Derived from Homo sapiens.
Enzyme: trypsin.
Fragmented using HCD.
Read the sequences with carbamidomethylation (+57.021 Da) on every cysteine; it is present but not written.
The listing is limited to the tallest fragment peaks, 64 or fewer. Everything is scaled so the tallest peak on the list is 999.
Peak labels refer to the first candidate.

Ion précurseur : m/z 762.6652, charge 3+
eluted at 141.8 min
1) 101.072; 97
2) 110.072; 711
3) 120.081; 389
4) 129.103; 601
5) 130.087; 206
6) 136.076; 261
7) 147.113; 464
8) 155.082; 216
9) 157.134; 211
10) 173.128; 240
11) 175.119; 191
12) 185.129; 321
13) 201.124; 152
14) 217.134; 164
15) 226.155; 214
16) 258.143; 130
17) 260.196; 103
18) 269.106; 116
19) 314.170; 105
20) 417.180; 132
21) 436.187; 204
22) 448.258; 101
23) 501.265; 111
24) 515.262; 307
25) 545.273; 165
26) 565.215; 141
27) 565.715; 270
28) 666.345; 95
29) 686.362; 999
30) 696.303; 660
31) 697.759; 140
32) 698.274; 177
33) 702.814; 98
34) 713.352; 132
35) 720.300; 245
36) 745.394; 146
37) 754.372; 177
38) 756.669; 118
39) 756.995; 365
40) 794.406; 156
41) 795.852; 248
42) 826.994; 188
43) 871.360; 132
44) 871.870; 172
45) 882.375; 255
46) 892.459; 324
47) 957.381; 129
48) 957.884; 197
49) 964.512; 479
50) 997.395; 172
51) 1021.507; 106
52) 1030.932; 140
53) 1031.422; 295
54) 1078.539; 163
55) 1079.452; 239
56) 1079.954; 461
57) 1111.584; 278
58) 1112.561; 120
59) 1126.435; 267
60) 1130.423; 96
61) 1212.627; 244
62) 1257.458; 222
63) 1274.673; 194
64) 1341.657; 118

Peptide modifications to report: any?
Yes. What should be reported: deamidation on N5.

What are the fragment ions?
immonium H 110.072
immonium F 120.081
y1-H2O 129.103
y1-NH3 130.087
immonium Y 136.076
y1 147.113
internal SL-CO 173.128
internal SL 201.124
b2 226.155
y2-H2O 258.143
internal HM 269.106
internal PFGN[Deamidated] 417.180
y3 436.187
b9 2+ 515.262
b5 545.273
y5 696.303
b12 2+ 702.814
b7 745.394
precursor-H2O 3+ 756.669
precursor-NH3 3+ 756.995
b14 2+ 795.852
y14 2+ 871.360
y7 882.375
b8 892.459
y16 2+ 957.381
y16 2+ 13C 957.884
y8 997.395
y17 2+ 1030.932
y18 2+ 1079.452
y18 2+ 13C 1079.954
y9 1126.435

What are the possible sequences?
KPFGN[Deamidated]SLFHMEDGEPYCEK (98%)

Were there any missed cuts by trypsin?
Missed cleavages: none.

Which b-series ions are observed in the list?
b2, b5, b7, b8, b9, b12 and b14.

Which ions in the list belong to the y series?
y1, y3, y5, y7, y8, y9, y14, y16, y17 and y18.